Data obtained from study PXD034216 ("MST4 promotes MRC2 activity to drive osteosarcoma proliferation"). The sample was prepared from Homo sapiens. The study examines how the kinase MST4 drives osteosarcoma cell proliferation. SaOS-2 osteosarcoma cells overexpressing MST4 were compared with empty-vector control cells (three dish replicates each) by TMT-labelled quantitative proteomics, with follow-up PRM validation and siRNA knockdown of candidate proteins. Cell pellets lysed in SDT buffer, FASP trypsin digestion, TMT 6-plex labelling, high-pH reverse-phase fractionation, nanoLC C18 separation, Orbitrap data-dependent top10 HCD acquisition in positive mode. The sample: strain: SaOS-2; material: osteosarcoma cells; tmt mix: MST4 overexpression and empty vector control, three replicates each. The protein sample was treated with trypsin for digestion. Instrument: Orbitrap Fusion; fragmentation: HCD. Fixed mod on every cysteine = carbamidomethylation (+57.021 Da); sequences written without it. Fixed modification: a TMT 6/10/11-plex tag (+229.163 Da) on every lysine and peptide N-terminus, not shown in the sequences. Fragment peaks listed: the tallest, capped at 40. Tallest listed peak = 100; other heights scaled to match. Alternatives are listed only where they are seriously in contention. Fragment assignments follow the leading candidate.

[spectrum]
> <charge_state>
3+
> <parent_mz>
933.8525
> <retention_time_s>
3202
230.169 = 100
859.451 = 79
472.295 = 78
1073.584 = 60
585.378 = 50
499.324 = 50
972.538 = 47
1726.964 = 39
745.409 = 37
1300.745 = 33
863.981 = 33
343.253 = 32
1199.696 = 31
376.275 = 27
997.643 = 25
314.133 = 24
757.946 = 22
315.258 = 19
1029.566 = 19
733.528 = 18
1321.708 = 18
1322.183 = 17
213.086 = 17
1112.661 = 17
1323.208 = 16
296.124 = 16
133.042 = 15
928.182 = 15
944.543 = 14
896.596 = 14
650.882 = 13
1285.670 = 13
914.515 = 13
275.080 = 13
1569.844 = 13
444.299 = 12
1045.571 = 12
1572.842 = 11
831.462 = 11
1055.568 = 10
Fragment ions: 376.28 -> y1 +K | 733.53 -> y2 +K | 896.60 -> y3 +Y | 997.64 -> y4 +T | 499.32 -> y4^2+ | 1112.66 -> y5 +D | 1199.70 -> y6 +S | 1300.75 -> y7 +T | 650.88 -> y7^2+ | 757.95 -> y9^2+ +TL | 1726.96 -> y11 +PD | 863.98 -> y11^2+ | 914.52 -> y12^2+ +T | 343.25 -> b1 +L | 472.30 -> b2 +E | 585.38 -> b3 +I | 745.41 -> b4 +C | 859.45 -> b5 +N | 972.54 -> b6 +L | 1073.58 -> b7 +T | 1285.67 -> b9 +PD | 1055.57 -> b7-H2O | 315.26 -> a1 | 444.30 -> a2 | 831.46 -> a5 | 944.54 -> a6 | 928.18 -> precursor-NH3^3+ | 213.09 -> int(PD) | 275.08 -> int(CN) | 296.12 -> int(TPD-H2O) | 314.13 -> int(TPD) | 133.04 -> imm C(cam) | 230.17 -> whole tag
Rank 1: LEICNLTPDTLTSDTYKK 99%
Formula: C115[13C]12H210N25[15N]3O39S
Mass error: +0.4 ppm
Intensity explained: 90%
Backbone bonds with an ion: 15 of 17
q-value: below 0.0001
Source protein: Calpain-2 catalytic subunit (CAPN2, P17655)
Position in protein: 338-355
Taxon: Homo sapiens
Residues whose order the peaks leave open: P8-D9, T10-L11